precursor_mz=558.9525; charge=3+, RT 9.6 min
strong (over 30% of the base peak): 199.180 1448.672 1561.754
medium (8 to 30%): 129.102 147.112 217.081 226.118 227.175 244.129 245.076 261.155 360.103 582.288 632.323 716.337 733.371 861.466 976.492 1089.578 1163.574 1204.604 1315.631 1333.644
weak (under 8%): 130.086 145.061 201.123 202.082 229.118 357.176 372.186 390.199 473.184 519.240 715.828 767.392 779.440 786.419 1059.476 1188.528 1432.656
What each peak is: y1-H2O = 129.102; y1-NH3 = 130.086; y1 = 147.112; a2 = 199.180; LD-CO internal = 201.123; DE-CO internal = 217.081; b2 = 227.175; LD internal = 229.118; y2-NH3 = 244.129; DE internal = 245.076; y2 = 261.155; DED internal = 360.103; y3-H2O = 372.186; y3 = 390.199; LDED internal = 473.184; y4 = 519.240; y5 = 632.323; y12-H2O(2+) = 715.828; y6 = 733.371; y7 = 861.466; y8 = 976.492; y9 = 1089.578; y10 = 1204.604; y11-H2O = 1315.631; y11 = 1333.644; y12 = 1448.672; y13 = 1561.754
Peptide call: LLDEDLDKTLEENK - 99%
Molecular formula: C71H119N17O29
Share of listed intensity explained: 85%
Backbone bonds with an ion: 13 of 13
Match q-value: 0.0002
Observed mass: 1673.836 Da
Stretches of unproven order: none

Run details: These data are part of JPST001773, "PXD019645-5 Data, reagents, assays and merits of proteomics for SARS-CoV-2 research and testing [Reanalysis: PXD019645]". Digestion of the proteins employed trypsin. The spectra were recorded on Orbitrap Fusion Lumos.